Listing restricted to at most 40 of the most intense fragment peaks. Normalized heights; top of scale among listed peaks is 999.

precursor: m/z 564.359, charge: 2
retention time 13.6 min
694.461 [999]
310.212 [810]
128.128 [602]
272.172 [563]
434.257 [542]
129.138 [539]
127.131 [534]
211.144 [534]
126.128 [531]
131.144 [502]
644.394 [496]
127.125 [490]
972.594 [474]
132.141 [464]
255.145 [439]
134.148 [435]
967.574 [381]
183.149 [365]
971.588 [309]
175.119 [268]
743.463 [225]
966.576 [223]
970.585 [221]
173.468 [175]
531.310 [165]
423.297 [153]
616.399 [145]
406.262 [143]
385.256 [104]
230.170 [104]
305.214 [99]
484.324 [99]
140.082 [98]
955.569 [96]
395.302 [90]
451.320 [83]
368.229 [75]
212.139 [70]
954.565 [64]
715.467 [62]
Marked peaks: 175.119 (y1); 272.172 (y2); 385.256 (y3); 484.324 (y4); 694.461 (y6); 434.257 (b1); 531.310 (b2); 644.394 (b3); 743.463 (b4); 255.145 (y2-NH3); 368.229 (y3-NH3); 406.262 (a1); 616.399 (a3); 715.467 (a4); 310.212 (internal-PIV); 423.297 (internal-PIVI); 305.214 (cleaved tag)
Likeliest peptide: [iTRAQ8plex]-EPIVIPR
Confidence: high, 99%
Modifications: an iTRAQ 8-plex tag on the N-terminus
Calculated monoisotopic mass: 1126.7017 Da
Bond coverage: 6 of 6
Source protein: Isocitrate dehydrogenase [NADP], mitochondrial (IDP1, P21954)
Neutral mass: 1126.703 Da

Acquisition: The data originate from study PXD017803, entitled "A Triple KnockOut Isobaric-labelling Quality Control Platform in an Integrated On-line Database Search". The sample originates from Saccharomyces cerevisiae. The study presents a quality control platform for isobaric-tag (TMTpro) quantification built on a Triple Knock-Out yeast digest standard, in which knockout channels reveal ratio compression from ion interference. Labelled standard digests are acquired with different acquisition methods to compare interference and instrument performance. Digest: trypsin. Fragmentation | HCD.